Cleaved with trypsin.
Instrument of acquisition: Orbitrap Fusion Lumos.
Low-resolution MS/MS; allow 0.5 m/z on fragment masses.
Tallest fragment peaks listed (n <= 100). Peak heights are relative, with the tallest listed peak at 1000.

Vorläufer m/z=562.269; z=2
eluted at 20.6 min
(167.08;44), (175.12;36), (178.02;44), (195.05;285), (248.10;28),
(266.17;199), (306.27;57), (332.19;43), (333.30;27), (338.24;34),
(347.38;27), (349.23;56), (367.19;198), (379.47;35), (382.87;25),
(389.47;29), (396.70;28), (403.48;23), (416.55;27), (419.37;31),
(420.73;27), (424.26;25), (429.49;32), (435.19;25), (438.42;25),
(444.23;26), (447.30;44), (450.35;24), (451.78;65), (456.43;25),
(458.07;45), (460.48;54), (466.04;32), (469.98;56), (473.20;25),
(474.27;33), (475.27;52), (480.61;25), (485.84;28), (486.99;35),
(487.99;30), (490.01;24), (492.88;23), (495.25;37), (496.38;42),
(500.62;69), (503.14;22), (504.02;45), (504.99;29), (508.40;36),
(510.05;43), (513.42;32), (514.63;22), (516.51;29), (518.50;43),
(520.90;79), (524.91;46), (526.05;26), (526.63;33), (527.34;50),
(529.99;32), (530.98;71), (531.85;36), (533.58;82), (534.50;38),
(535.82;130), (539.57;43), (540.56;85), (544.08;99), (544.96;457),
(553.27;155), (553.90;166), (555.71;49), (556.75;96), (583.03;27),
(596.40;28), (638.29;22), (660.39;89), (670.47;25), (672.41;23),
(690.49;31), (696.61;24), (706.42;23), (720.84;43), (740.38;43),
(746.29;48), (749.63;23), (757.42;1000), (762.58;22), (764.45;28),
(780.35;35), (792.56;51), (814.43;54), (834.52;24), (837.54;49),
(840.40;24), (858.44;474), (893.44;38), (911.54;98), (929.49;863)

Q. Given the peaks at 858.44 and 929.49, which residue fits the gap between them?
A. Taking the difference yields 71.05, in agreement with alanine (A), residue mass 71.04.

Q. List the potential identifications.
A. GHATPPQEMR, probability 99%

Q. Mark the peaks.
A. 175.12: y1, 195.05: b2, 248.10: b3-H2O, 266.17: b3, 306.27: y2, 349.23: b4-H2O, 367.19: b4, 435.19: y3, 553.27: p-H2O(2+), 660.39: y5, 740.38: y6-NH3, 757.42: y6, 840.40: y7-H2O, 858.44: y7, 911.54: y8-H2O, 929.49: y8

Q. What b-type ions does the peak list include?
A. b2, b3 and b4.

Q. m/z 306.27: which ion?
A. Identity of m/z 306.27: y2 - the last 2 residues (MR), charge 1+.

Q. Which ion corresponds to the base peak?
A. The m/z 757.42 peak is y6, meaning the last 6 residues (PPQEMR), charge 1+.